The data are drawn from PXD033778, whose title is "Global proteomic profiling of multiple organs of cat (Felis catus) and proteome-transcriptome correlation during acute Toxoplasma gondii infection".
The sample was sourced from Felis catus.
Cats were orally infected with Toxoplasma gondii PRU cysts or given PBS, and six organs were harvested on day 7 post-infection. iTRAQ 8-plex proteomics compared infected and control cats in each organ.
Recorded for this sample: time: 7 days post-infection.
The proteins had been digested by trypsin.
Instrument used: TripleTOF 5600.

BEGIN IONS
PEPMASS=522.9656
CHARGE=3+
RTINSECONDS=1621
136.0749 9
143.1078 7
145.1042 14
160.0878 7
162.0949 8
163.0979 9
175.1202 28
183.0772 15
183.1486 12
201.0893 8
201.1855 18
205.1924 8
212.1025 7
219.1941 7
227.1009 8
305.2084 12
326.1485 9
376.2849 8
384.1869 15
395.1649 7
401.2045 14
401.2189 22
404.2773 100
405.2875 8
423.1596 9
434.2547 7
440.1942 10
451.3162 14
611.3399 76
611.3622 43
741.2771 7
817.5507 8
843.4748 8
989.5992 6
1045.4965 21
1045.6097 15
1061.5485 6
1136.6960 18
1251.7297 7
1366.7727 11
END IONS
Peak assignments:
ion	m/z
y1	175.1202
internal PNN	326.1485
a1	376.2849
y3-NH3	384.1869
y3	401.2189
b1	404.2773
internal PNNN	440.1942
y5	611.3622
b5	843.4748
Putative peptide: (+304.21)-VPNNNLPIPER [0.99]
Modified residues: an iTRAQ 8-plex tag on the N-terminus | Molecular formula: C62[13C]7H115N20[15N]O20 | Calculated mass: 1565.8832 Da | Mass error: -5.3 ppm | Backbone bonds with an ion: 5 of 10 | Protein match: AE binding protein 1 (AEBP1, A0ABI7XDB0)